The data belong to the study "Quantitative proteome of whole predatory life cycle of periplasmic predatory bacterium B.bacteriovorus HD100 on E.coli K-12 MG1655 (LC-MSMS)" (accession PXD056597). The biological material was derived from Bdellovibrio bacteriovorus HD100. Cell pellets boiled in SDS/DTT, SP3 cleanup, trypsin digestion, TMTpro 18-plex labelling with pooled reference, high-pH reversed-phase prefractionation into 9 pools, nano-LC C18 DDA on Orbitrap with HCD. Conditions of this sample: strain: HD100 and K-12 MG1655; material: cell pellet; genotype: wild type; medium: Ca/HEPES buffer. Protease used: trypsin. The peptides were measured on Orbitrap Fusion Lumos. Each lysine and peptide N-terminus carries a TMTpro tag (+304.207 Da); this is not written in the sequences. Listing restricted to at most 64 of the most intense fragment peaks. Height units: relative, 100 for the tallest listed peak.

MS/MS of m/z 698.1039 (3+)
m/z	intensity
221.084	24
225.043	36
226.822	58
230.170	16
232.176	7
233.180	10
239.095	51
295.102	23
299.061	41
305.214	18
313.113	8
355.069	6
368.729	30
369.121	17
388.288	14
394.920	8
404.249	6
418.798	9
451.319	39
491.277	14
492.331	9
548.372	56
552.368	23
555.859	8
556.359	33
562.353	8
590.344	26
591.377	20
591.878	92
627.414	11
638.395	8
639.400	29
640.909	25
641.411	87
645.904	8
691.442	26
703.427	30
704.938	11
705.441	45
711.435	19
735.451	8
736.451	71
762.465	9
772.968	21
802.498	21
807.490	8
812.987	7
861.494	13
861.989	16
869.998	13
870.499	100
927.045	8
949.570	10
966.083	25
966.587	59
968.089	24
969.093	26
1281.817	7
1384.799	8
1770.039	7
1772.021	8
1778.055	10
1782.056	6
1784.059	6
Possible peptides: {"GEVIVFKYPK": "almost certain"}
Modifications: only the fixed ones; Chemical formula: C82[13C]21H165N15[15N]6O23; Monoisotopic mass: 2091.2914 Da; Intensity explained: 20%; Backbone bonds with an ion: 8 of 9; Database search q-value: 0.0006; From protein: Signal peptidase I (lepB, Q6MPK1); Location: 86-95; Species: Bdellovibrio bacteriovorus
What each peak is: 305.214 whole tag | 451.319 y1 | 491.277 b2 | 548.372 y2 | 562.353 a3 | 590.344 b3 | 645.904 y5++ | 691.442 b7++ | 703.427 b4 | 711.435 y3 | 772.968 b8++ | 802.498 b5 | 812.987 b9-NH3++ | 949.570 b6
Further peaks fit a co-eluting peptide: KVFQAVQNTDLMAPSTK [z=4] - 552.368 y2 | 639.400 y3 | 736.451 y4 | 807.490 y5 | 1281.817 b6